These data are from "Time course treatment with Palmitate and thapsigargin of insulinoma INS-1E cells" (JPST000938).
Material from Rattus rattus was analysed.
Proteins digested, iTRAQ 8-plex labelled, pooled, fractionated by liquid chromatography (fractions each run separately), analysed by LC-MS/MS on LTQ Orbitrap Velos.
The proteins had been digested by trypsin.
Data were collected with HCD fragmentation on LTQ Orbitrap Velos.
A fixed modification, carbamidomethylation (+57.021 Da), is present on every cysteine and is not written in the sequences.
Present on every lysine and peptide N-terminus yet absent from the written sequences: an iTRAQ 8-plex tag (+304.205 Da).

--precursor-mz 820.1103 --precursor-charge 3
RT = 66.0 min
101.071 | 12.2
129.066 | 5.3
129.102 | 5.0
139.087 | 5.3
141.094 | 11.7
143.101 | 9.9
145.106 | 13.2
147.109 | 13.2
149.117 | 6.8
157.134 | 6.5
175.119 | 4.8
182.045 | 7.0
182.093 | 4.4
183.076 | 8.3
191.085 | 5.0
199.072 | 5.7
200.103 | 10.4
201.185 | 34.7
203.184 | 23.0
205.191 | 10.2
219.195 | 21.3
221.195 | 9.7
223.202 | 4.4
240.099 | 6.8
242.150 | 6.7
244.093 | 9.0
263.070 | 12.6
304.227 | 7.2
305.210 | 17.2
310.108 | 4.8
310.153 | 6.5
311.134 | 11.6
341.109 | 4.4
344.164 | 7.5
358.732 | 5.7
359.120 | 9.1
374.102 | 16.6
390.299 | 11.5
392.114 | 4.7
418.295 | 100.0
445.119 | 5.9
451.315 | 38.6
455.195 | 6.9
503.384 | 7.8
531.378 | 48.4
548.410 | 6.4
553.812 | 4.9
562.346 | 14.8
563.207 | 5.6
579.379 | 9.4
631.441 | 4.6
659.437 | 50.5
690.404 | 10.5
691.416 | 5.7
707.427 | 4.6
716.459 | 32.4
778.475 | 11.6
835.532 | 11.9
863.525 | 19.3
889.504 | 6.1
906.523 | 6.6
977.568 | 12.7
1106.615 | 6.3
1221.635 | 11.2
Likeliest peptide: LLQGFNEDM(+15.99)AIQAQQK
Assignment confidence: 99%
Next best: none
Elemental formula: C93[13C]14H176N28[15N]2O33S | Monoisotopic mass: 2457.3147 Da | Intensity explained: 64% | Bonds covered: 13 of 15 | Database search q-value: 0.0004 | Observed mass: 2457.309 Da | Residues the ladder does not order: M9-I11
Matched peaks:
451.315	y1
579.379	y2
707.427	y3
778.475	y4
906.523	y5
418.295	b1
531.378	b2
659.437	b3
716.459	b4
863.525	b5
977.568	b6
1106.615	b7
1221.635	b8
562.346	y2-NH3
690.404	y3-NH3
889.504	y5-NH3
390.299	a1
503.384	a2
631.441	a3
835.532	a5
200.103	internal-QA
242.150	internal-LQ
244.093	internal-NE
263.070	internal-DM(+15.99)
341.109	internal-NED-H2O
359.120	internal-NED
374.102	internal-EDM(+15.99)-H2O
392.114	internal-EDM(+15.99)
101.071	immonium Q
305.210	whole tag
691.416	y3-NH3 iso1